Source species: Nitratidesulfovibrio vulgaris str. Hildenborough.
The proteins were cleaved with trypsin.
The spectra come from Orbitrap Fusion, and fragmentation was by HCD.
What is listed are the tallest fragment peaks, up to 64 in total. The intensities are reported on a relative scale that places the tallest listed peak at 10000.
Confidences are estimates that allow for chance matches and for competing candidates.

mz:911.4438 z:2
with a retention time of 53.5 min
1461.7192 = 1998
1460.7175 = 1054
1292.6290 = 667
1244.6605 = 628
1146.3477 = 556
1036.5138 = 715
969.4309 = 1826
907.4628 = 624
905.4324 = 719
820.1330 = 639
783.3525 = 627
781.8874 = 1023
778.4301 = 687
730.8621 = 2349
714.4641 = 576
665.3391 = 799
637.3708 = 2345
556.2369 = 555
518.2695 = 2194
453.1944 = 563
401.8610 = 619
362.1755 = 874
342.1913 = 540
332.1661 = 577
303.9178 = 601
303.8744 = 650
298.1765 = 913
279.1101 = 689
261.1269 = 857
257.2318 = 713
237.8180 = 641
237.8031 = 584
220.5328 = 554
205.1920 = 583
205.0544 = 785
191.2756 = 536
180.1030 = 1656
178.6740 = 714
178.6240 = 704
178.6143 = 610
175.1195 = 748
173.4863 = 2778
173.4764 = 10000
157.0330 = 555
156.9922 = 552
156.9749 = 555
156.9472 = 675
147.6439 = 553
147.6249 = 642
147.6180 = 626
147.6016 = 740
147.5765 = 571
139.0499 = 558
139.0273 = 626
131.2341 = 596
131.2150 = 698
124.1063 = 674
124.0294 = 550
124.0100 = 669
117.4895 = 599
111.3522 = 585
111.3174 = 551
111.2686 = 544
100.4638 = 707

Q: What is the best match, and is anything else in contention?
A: LM(ox)TPAQQEELFGNTAR (confidence 99%)

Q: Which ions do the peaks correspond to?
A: 175.1195 y(1)+; 518.2695 y(5)+; 665.3391 y(6)+; 778.4301 y(7)+; 907.4628 y(8)+; 1036.5138 y(9)+; 1292.6290 y(11)+; 1460.7175 y(13)+; 730.8621 y(13)++; 261.1269 b(2)+; 362.1755 b(3)+; 298.1765 b(3)-CH4SO+

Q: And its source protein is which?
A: Catalase (katA, Q72WJ8), residues 429 to 444.

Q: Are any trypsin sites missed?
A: Count: 0.

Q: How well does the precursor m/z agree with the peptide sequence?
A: m/z calculated: 911.4436. Resulting error: +0.2 ppm.

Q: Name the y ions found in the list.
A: y1, y5, y6, y7, y8, y9, y11 and y13.